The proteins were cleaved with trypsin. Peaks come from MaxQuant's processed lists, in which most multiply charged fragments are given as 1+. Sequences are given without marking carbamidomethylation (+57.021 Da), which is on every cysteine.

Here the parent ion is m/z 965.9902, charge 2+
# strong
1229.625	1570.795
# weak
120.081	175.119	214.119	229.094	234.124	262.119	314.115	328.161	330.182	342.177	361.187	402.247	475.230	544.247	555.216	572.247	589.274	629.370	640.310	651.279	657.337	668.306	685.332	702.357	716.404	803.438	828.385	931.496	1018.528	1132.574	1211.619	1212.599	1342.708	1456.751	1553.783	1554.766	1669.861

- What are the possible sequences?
  NFVNNLPNSQSSNINLR, almost certain

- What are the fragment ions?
    1229.625 y11
  1570.795 y14
  1342.708 y12
  1212.599 y11-NH3
  262.119 b2
  234.124 a2
  361.187 b3
  1456.751 y13
  803.438 y7
  702.357 b6
  1018.528 y9
  1132.574 y10
  342.177 internal-NNL
  685.332 b6-NH3
  931.496 y8
  229.094 internal-NN
  716.404 y6
  572.247 b5-NH3
  1211.619 y11-H2O
  589.274 b5
  328.161 internal-VNN
  402.247 y3
  175.119 y1
  475.230 b4
  1669.861 y15
  214.119 internal-VN
  629.370 y5
  120.081 immonium F